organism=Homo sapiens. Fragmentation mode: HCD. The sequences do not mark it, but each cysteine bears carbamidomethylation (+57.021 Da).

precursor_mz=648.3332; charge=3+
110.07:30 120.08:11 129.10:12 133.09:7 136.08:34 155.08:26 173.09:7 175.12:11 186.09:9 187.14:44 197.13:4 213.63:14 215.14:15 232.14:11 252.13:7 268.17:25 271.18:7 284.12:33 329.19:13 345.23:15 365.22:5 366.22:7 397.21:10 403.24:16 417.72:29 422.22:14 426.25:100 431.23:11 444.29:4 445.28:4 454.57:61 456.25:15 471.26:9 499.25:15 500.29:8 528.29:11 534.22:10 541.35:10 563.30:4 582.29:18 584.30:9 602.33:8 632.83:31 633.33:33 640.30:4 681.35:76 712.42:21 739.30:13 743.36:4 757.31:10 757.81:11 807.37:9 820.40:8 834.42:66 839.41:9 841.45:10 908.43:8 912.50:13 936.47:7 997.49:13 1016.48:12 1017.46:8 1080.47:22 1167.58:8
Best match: PGELGQPPGLYPSSHPPGR
Match confidence: firm
Formula: C87H131N25O26
Calculated mass: 1941.9697 Da
Precursor error: +4.1 ppm
Cleavages seen: 13 of 18
From protein: Voltage-dependent L-type calcium channel subunit beta-1 (CACNB1, Q02641)
Location: 469-487
Taxon: Homo sapiens
Observed mass: 1941.978 Da
Order taken from the database: P1-G2, G5-Q6, G9-L10, P12-S14
Fragment ions: 426.25 is y4 | 681.35 is y13^2+ | 834.42 is y8 | 136.08 is immonium Y | 284.12 is b3 | 633.33 is y12^2+ iso1 | 632.83 is y12^2+ | 110.07 is immonium H | 417.72 is y8^2+ | 155.08 is b2 | 268.17 is int. PGL | 582.29 is b6 | 499.25 is y9^2+ | 213.63 is y4^2+ | 329.19 is y3 | 997.49 is y9 | 431.23 is int. PGLY | 232.14 is y2 | 175.12 is y1 | 528.29 is int. PPGLY | 397.21 is b4 | 186.09 is int. GQ | 584.30 is y11^2+ | 1167.58 is y11 | 252.13 is int. PPG | 365.22 is int. PPGL | 563.30 is y5